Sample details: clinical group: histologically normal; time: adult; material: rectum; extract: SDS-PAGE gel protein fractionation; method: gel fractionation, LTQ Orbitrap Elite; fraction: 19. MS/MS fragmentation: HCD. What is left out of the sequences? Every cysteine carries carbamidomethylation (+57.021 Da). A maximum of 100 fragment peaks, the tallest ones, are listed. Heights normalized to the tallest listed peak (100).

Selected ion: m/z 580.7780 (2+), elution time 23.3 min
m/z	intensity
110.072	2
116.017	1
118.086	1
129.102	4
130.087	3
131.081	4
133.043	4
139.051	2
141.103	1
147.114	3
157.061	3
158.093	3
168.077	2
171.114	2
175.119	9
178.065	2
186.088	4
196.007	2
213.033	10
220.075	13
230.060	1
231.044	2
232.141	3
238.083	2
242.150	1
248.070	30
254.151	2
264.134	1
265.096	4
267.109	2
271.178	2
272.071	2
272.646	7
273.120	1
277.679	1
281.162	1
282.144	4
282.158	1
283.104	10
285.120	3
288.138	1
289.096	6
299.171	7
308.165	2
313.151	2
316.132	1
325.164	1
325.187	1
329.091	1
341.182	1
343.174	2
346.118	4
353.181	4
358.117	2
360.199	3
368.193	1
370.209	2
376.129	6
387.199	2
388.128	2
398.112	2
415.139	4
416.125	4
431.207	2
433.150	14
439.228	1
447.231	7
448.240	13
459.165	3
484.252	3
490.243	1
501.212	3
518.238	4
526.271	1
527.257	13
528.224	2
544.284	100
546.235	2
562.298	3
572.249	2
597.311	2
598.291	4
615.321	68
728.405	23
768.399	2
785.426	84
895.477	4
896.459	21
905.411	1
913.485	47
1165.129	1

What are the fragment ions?
133.043 = C(cam) immonium, 158.093 = y1-NH3, 171.114 = internal GL, 175.119 = y1, 186.088 = internal QG, 220.075 = a2, 230.060 = b2-H2O, 232.141 = y2, 242.150 = internal GLA, 248.070 = b2, 264.134 = y5-NH3²⁺, 272.646 = y5²⁺, 273.120 = internal SQG, 289.096 = internal CQ, 299.171 = internal QGL, 308.165 = y6²⁺, 313.151 = internal PSQ, 343.174 = y3-NH3, 346.118 = internal CQG, 358.117 = b3-H2O, 360.199 = y3, 370.209 = internal QGLA, 376.129 = b3, 415.139 = b4-H2O, 416.125 = b4-NH3, 433.150 = b4, 447.231 = y4, 448.240 = y9-H2O²⁺, 518.238 = a5, 526.271 = y5-H2O, 527.257 = y5-NH3, 528.224 = b5-H2O, 544.284 = y5, 546.235 = b5, 597.311 = y6-H2O, 598.291 = y6-NH3, 615.321 = y6, 728.405 = y7, 768.399 = y8-NH3, 785.426 = y8, 895.477 = y9-H2O, 896.459 = y9-NH3, 913.485 = y9

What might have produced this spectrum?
{"SCQGLAPSQGR": "confident, 99%"}

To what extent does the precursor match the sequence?
theoretical_mz=580.7775; error=+0.9 ppm.

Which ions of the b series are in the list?
b2, b3, b4 and b5.

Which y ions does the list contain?
y1, y2, y3, y4, y5, y6, y7, y8 and y9.

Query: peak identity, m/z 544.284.
Peak at m/z 544.284, assigned y5: the last 5 residues (PSQGR), charge 1+.